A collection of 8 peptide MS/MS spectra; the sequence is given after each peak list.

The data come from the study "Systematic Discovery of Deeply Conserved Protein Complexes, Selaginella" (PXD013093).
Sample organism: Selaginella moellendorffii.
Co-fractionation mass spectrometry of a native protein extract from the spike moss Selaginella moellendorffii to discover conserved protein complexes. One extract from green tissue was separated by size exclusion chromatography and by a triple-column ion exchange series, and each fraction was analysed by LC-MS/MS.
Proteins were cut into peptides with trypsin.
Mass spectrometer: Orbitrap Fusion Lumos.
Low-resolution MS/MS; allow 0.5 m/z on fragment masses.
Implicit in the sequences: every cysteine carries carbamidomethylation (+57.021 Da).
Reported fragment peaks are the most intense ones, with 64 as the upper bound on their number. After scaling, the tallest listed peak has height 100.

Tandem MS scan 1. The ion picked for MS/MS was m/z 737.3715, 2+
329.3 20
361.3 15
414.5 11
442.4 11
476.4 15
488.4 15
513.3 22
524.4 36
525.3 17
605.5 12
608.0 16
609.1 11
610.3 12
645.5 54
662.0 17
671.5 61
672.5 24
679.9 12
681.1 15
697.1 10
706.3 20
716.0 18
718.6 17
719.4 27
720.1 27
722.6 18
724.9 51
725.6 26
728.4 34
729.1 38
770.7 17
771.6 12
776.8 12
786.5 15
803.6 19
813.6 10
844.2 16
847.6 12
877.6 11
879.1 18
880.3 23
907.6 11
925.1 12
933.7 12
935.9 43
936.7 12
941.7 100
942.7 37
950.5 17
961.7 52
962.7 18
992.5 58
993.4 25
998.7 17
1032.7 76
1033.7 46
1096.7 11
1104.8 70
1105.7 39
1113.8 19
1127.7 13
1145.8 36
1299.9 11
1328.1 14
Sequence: LAGQYGNVFYWR
Est. probability: 90%
Precursor error: +5.7 ppm | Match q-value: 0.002
Peak annotations: 361.3: y2; 524.4: y3; 525.3: y3 M+1; 645.5: y10^2; 671.5: y4; 672.5: y4 M+1; 681.1: y11^2; 728.4: precursor-18^2; 770.7: y5; 786.5: b8-17; 803.6: b8; 933.7: b9-17; 941.7: y7; 942.7: y7 M+1; 950.5: b9; 1096.7: b10-17; 1104.8: y8; 1105.7: y8 M+1; 1113.8: b10; 1299.9: b11

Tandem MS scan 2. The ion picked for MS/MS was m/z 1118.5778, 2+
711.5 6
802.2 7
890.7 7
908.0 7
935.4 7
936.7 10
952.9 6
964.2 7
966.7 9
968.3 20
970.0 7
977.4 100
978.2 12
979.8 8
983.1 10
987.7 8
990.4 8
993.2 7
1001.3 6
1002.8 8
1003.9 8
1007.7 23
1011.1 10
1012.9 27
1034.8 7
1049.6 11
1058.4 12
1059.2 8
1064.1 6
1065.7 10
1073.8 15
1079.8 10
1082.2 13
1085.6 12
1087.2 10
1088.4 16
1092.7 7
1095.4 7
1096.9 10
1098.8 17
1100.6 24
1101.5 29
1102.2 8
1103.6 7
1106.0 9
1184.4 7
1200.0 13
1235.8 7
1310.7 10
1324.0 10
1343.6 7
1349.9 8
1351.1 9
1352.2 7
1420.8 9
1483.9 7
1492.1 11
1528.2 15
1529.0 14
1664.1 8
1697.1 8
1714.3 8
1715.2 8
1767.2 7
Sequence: LNELAGFAANTEVQIFEEIK
Est. probability: 90%
Precursor error: -0.6 ppm | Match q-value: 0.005
Peak annotations: 987.7: y8-18; 1085.6: b11-17; 1235.8: y10; 1420.8: y12

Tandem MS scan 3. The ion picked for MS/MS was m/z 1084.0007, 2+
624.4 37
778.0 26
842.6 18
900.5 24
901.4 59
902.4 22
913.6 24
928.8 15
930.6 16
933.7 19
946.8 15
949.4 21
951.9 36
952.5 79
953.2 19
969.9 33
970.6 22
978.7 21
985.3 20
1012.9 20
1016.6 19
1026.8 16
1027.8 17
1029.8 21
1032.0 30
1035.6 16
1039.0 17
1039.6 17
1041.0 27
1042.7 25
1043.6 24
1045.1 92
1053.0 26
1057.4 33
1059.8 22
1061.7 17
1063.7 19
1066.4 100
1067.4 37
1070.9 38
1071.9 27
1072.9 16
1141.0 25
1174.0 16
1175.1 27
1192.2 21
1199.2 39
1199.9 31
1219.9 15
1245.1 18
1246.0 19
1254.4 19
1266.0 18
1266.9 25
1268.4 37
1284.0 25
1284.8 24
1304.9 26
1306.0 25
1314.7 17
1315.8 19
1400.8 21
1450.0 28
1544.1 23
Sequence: TYPEDSAVMFLADGSATYTK
Est. probability: 90%
Precursor error: +1.9 ppm | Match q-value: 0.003
Peak annotations: 842.6: y8; 913.6: y9; 951.9: y18^2; 1254.4: b11

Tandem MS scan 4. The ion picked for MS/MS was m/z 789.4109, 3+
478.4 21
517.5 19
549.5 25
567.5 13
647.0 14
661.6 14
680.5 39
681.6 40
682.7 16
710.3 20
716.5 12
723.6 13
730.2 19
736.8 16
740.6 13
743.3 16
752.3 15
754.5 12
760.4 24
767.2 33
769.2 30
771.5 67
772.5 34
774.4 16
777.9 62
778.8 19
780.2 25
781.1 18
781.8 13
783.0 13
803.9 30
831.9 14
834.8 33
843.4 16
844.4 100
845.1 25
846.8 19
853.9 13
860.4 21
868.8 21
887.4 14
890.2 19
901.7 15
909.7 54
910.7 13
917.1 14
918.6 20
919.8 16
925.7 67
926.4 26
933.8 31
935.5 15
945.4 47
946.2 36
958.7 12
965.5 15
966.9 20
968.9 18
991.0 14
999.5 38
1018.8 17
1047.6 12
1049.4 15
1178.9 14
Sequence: AAQVFYPASEQQIVDAVAFGVR
Est. probability: 90%
Precursor error: +1.8 ppm | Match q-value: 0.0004
Peak annotations: 478.4: y4; 517.5: b5; 549.5: y5; 680.5: b6; 716.5: y13^2; 767.2: b14^2; 834.8: y8; 844.4: y16^2; 860.4: b16^2; 909.7: b17^2; 918.6: b9-17; 925.7: y17^2; 933.8: y9; 945.4: b18^2; 999.5: y18^2; 1018.8: b19^2

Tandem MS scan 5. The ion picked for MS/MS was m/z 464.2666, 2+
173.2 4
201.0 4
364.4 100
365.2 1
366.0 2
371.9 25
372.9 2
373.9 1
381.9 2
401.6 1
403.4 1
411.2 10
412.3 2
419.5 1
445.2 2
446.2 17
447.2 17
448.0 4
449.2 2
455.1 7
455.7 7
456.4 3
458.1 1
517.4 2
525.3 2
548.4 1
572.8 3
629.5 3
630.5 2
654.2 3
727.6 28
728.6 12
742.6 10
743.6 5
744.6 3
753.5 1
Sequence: SLPINIDR
Est. probability: 98%
Precursor error: +0.1 ppm | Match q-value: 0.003
Peak annotations: 173.2: a2; 201.0: b2; 364.4: y6^2; 411.2: b4; 412.3: b4 M+1; 727.6: y6; 728.6: y6 M+1; 753.5: b7

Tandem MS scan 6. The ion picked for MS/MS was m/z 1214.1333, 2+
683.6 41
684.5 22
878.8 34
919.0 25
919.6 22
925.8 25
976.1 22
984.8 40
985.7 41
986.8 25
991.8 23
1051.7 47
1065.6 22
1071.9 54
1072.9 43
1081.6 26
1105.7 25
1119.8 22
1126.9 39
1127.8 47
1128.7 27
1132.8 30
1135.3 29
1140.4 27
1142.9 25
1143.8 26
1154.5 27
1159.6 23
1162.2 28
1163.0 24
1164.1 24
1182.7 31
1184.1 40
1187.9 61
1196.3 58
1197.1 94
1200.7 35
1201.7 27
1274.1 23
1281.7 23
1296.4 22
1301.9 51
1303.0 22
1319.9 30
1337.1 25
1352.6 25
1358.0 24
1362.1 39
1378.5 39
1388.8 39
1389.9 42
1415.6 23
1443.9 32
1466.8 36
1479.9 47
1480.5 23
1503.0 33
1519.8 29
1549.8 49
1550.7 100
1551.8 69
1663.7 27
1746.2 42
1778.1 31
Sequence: VIEELVELNSTESPAELDALAGK
Est. probability: 90%
Precursor error: +3.8 ppm | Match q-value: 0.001
Peak annotations: 683.6: b6; 684.5: b6 M+1; 925.8: b8; 984.8: y10; 1071.9: y11; 1072.9: y11 M+1; 1126.9: b10; 1200.7: y12; 1201.7: y12 M+1; 1301.9: y13; 1303.0: y13 M+1; 1388.8: y14; 1389.9: y14 M+1; 1443.9: b13; 1503.0: y15

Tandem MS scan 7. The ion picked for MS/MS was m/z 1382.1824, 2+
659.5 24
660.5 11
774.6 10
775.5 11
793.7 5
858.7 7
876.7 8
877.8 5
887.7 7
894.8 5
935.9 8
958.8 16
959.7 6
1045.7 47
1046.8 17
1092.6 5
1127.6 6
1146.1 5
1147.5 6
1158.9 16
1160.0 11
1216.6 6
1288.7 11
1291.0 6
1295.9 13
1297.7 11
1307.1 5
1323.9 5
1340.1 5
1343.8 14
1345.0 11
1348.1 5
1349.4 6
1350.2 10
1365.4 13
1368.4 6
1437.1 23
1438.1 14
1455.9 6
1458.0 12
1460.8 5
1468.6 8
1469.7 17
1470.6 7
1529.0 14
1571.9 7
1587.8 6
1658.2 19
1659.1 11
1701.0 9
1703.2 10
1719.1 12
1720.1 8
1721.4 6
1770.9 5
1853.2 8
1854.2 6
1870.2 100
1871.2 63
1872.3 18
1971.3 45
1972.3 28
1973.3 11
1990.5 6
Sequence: GIGFVTFATPDEANNAISALDGAELGGR
Est. probability: 90%
Precursor error: -0.3 ppm | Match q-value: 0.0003
Peak annotations: 659.5: y7; 660.5: y7 M+1; 774.6: y8; 775.5: b8-18; 793.7: b8; 876.7: b9-18; 877.8: b9-18 M+1; 887.7: y9; 894.8: b9; 935.9: y19^2; 958.8: y10; 959.7: y10 M+1; 1045.7: y11; 1046.8: y11 M+1; 1158.9: y12; 1160.0: y12 M+1; 1307.1: b13; 1343.8: y14; 1345.0: y27-18^2; 1458.0: y15; 1529.0: y16; 1587.8: b16-18; 1658.2: y17; 1659.1: y17 M+1; 1701.0: b17-18; 1719.1: b17; 1720.1: b17 M+1; 1853.2: y19-17; 1854.2: y19-17 M+1; 1870.2: y19; 1871.2: y19 M+1; 1971.3: y20

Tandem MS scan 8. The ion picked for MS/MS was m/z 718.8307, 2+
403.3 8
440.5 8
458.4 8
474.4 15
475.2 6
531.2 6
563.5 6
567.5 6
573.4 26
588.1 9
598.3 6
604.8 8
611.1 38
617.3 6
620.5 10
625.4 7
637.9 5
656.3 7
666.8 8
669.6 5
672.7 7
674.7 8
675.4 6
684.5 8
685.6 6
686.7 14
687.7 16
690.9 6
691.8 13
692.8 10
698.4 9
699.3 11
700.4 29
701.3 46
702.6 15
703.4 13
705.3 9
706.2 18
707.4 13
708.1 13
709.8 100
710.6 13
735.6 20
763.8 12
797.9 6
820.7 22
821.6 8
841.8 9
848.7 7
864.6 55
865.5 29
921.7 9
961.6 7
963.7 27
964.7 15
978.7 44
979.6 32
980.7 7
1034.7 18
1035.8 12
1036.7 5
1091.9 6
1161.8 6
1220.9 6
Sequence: TDWAVEDGSTVEK
Est. probability: 99%
Precursor error: +0.1 ppm | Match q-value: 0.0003
Peak annotations: 403.3: b3; 458.4: y4-18; 474.4: b4; 475.2: b4 M+1; 563.5: y5; 573.4: b5; 611.1: y11^2; 620.5: y6; 684.5: b6-18; 702.6: b6; 709.8: precursor-18^2; 735.6: y7; 864.6: y8; 865.5: y8 M+1; 961.6: b9; 963.7: y9; 964.7: y9 M+1; 1034.7: y10; 1035.8: y10 M+1; 1161.8: b11; 1220.9: y11